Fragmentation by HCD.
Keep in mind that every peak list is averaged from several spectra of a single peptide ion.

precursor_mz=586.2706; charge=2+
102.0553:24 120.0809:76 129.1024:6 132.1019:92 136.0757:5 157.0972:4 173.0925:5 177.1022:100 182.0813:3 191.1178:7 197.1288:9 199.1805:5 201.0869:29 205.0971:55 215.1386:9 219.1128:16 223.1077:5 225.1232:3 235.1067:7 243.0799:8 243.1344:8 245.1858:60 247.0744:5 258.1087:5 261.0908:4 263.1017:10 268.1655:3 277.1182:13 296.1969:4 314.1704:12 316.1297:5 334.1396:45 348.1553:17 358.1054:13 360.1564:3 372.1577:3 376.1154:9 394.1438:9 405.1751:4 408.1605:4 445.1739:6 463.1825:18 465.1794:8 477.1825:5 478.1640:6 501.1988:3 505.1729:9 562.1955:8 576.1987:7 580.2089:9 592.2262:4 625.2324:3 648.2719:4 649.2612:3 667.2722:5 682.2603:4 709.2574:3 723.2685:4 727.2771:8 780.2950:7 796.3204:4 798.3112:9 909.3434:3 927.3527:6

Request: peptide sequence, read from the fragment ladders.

Neutral mass 1170.527 Da (precursor m/z 586.2706, 2+).

b ions read from the N-terminal end; the starting point is a proton (1.007):
b2 205.0971: +204.0898 = a gap consistent with F + G
b3 334.1396: +129.0425 = E
b4 465.1794: +131.0398 = M
b5 580.2089: +115.0295 = D
b6 727.2771: +147.0682 = F
b7 798.3112: +71.0341 = A
b8 927.3527: +129.0415 = E
Subtract the last b ion from the whole peptide (MH+, less water): 226.17 = tentatively L/I + L/I

Putting the steps together: [gap 204.0898]EMDFAE[gap 226.17]. This is not a full sequence.

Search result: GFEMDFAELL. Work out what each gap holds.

GF accounts for the 204.0898 gap (calc. 204.090).
LL accounts for the 226.17 gap (calc. 226.168).
The peptide's calculated mass is 1170.527 Da.

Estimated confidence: 0.99
Peak annotations:
- y1, 132.1019
- y2, 245.1858
- b2, 205.0971
- b3, 334.1396
- b4, 465.1794
- b5, 580.2089
- b6, 727.2771
- b7, 798.3112
- b8, 927.3527
- b3-H2O, 316.1297
- b5-H2O, 562.1955
- b7-H2O, 780.2950
- b8-H2O, 909.3434
- a2, 177.1022
- AE-CO internal, 173.0925
- FA-CO internal, 191.1178
- AE internal, 201.0869
- EL-CO internal, 215.1386
- FA internal, 219.1128
- EL-H2O internal, 225.1232
- DF-CO internal, 235.1067
- EM-H2O internal, 243.0799
- EL internal, 243.1344
- MD internal, 247.0744
- EM internal, 261.0908
- DF internal, 263.1017
- FE internal, 277.1182
- AEL internal, 314.1704
- FAE internal, 348.1553
- EMD-H2O internal, 358.1054
- EMD internal, 376.1154
- MDF internal, 394.1438
- FEM internal, 408.1605
- DFAE internal, 463.1825
- imm(E), 102.0553
- imm(F), 120.0809